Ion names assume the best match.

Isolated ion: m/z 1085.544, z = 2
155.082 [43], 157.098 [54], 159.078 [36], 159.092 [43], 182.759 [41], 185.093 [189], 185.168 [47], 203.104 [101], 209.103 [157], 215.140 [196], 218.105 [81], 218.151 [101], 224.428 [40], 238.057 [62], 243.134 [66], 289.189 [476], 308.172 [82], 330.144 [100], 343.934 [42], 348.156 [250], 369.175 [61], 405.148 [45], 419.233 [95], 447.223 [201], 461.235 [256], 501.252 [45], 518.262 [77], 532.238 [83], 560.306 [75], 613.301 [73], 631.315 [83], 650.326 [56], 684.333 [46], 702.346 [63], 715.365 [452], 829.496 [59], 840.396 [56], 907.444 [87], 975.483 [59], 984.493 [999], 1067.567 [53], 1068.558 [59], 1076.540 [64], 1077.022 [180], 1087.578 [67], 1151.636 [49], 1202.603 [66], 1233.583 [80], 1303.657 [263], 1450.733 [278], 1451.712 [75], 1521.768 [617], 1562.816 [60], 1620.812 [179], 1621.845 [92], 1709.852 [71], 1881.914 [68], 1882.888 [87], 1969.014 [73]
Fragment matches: 984.493 [y18^2], 1521.768 [y14], 289.189 [y3], 1450.733 [y13], 1303.657 [y12], 461.235 [y5], 348.156 [int PSY], 447.223 [int PSYV], 185.093 [b2-H2O], 1077.022 [precursor-NH3^2], 1620.812 [y15], 203.104 [b2], 218.151 [y2], 330.144 [int PSY-H2O], 419.233 [int VAFT], 631.315 [b6-H2O], 532.238 [b5-H2O], 518.262 [int PSYVA], 560.306 [y6], 1709.852 [b15], 1881.914 [b17], 1087.578 [y10], 1202.603 [y11], 1076.540 [precursor-H2O^2], 702.346 [b7-H2O], 369.175 [b4-H2O], 975.483 [y18-H2O^2], 829.496 [y8], 157.098 [int VG]
Best match: TTPSYVAFTDEERLVGDAAK (99%)
Formula: C95H148N24O34 | Monoisotopic mass: 2169.0590 Da | Backbone bonds with an ion: 12 of 19 | Taxon: Nematostella vectensis

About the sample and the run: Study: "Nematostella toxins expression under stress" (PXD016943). The sample was prepared from Nematostella vectensis. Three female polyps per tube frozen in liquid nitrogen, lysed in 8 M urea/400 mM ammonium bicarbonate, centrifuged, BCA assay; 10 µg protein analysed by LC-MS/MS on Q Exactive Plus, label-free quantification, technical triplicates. Proteins were cut into peptides with trypsin. Acquired with HCD fragmentation.